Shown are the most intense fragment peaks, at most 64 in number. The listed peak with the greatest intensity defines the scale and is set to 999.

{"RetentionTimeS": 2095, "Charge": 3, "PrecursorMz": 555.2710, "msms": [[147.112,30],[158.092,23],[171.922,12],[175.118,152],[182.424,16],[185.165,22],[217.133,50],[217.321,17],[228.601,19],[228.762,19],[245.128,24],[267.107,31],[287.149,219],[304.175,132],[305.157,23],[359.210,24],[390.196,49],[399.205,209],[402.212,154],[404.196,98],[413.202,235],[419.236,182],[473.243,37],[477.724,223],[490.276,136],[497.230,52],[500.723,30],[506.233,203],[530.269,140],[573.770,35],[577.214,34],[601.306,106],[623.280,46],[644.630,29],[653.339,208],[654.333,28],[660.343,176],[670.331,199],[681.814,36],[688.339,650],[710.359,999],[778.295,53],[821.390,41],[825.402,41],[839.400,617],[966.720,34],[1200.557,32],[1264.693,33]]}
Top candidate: FRPEASHEGYAPFR
Estimated probability: 0.99
Mods: none
Molecular formula: C76H106N22O21
Calculated monoisotopic mass: 1662.7903 Da
Intensity explained: 87%
Residues whose order the peaks leave open: F1-R2, P3-E4, P12-F13
Peak annotations:
  158.092 y1-17
  175.118 y1
  217.133 internal-PF-28
  245.128 internal-PF
  267.107 internal-HE
  287.149 b2-17
  304.175 b2
  305.157 y2-17
  402.212 y3-17
  404.196 b7-18^2
  413.202 b7^2
  419.236 y3
  473.243 y4-17
  477.724 b8^2
  490.276 y4
  497.230 b9-18^2
  506.233 b9^2
  530.269 b4
  601.306 b5
  623.280 b11^2
  653.339 y5
  660.343 a6
  670.331 b6-18
  688.339 b6
  710.359 y6
  821.390 y7-18
  825.402 b7
  839.400 y7

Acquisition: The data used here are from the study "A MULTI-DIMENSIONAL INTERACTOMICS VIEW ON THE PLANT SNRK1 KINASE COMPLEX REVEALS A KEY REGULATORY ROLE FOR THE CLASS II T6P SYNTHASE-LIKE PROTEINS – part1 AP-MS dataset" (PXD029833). Taxon: Arabidopsis thaliana. Digestion enzyme: trypsin.